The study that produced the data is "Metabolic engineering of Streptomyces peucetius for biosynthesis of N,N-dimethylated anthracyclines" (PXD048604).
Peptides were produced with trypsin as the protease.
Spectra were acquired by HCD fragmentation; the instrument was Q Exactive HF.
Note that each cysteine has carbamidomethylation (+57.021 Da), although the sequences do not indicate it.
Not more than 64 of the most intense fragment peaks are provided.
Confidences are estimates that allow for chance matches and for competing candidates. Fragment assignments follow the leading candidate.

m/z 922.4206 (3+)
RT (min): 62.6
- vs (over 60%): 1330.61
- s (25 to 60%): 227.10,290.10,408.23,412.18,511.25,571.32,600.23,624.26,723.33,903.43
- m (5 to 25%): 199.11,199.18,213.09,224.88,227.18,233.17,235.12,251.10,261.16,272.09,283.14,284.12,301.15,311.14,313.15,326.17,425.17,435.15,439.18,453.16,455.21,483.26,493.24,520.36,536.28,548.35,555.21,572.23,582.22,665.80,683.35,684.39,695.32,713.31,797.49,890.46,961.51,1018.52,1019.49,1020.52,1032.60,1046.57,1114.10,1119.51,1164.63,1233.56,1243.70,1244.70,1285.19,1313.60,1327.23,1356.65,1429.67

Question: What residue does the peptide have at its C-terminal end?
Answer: Lysine, written K.

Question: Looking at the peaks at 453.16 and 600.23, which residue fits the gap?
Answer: The spacing comes out at 147.07. That corresponds to phenylalanine (F), residue mass 147.07.

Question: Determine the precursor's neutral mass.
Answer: The expression (m/z − 1.00728) × 3 evaluates to 2764.240 Da.

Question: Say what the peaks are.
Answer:
1330.61	y13
412.18	int. PEGQ
903.43	y9
624.26	int. PDPEGQ
511.25	int. PEGQV
600.23	b5
290.10	b3
408.23	y4
536.28	y6
261.16	y3
683.35	y7
284.12	int. PEG
582.22	b5-H2O
1119.51	y11
439.18	int. PDPE
453.16	b4
425.17	a4
713.31	b6
1313.60	y13-NH3
665.80	y13++
326.17	int. IPD
1233.56	y12
272.09	b3-H2O
435.15	b4-H2O
1429.67	y14
313.15	int. PNT

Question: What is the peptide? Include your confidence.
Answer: SSDYFIPDPEGQVPNTDGYFGAFGGK [99%]

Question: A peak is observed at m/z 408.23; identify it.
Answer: The peak at m/z 408.23 is assigned to y4, which represents the last 4 residues (FGGK), charge 1+.

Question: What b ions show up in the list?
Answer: b3, b4, b5 and b6.

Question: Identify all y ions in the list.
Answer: y3, y4, y6, y7, y9, y11, y12, y13 and y14.

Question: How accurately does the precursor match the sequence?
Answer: The calculated m/z equals 922.4170; accordingly, the error equals +3.9 ppm.